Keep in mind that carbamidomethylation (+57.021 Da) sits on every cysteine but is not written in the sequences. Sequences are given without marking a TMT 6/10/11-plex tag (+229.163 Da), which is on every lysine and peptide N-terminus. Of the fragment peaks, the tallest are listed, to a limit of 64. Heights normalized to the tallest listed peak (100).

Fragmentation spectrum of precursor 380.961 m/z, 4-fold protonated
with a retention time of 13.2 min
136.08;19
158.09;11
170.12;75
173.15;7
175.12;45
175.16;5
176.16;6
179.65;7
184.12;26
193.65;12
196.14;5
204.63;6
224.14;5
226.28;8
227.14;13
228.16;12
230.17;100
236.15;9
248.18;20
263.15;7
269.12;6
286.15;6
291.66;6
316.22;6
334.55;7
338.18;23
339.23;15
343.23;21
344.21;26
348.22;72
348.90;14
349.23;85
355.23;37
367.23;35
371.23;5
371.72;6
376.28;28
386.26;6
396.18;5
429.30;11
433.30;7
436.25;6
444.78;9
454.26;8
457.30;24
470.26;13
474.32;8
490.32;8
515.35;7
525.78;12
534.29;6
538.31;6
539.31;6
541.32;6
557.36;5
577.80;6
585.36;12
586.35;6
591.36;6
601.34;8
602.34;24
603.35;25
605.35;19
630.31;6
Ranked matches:
1. HSQEDYRK	high
Mods: only the fixed ones
Theoretical neutral mass: 1519.8149 Da
Bond coverage: 5 of 7
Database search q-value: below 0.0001
Source protein: Inositol 1,4,5-trisphosphate-gated calcium channel ITPR3 (ITPR3, Q14573)
Position in protein: 562-569
Organism: Homo sapiens
Neutral mass: 1519.815 Da
Order not fixed by the main ion series: E4-D5, Y6-R7
Peak identities:
136.08;19 = imm. Y
158.09;11 = ?
170.12;75 = ?
173.15;7 = ?
175.12;45 = ?
175.16;5 = ?
176.16;6 = ?
179.65;7 = ?
184.12;26 = b1++
193.65;12 = ?
196.14;5 = ?
204.63;6 = ?
224.14;5 = ?
226.28;8 = ?
227.14;13 = ?
228.16;12 = ?
230.17;100 = intact tag
236.15;9 = ?
248.18;20 = ?
263.15;7 = ?
269.12;6 = ?
286.15;6 = ?
291.66;6 = b3++
316.22;6 = ?
334.55;7 = ?
338.18;23 = ?
339.23;15 = a1
343.23;21 = ?
344.21;26 = ?
348.22;72 = y3++
348.90;14 = ?
349.23;85 = ?
355.23;37 = ?
367.23;35 = b1
371.23;5 = ?
371.72;6 = ?
376.28;28 = y1
386.26;6 = ?
396.18;5 = ?
429.30;11 = ?
433.30;7 = ?
436.25;6 = b2-H2O
444.78;9 = ?
454.26;8 = b2
457.30;24 = ?
470.26;13 = y5++
474.32;8 = ?
490.32;8 = ?
515.35;7 = y2-NH3
525.78;12 = y6-NH3++
534.29;6 = y6++
538.31;6 = ?
539.31;6 = ?
541.32;6 = ?
557.36;5 = ?
577.80;6 = y7++
585.36;12 = ?
586.35;6 = ?
591.36;6 = ?
601.34;8 = ?
602.34;24 = ?
603.35;25 = ?
605.35;19 = ?
630.31;6 = ?

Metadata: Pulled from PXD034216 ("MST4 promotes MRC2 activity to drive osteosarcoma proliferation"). The analysed material came from Homo sapiens. Recorded for this sample: strain: SaOS-2; material: osteosarcoma cells; tmt mix: MST4 overexpression and empty vector control, three replicates each. The protein sample was treated with trypsin for digestion. How were the spectra acquired? On Orbitrap Fusion, using HCD.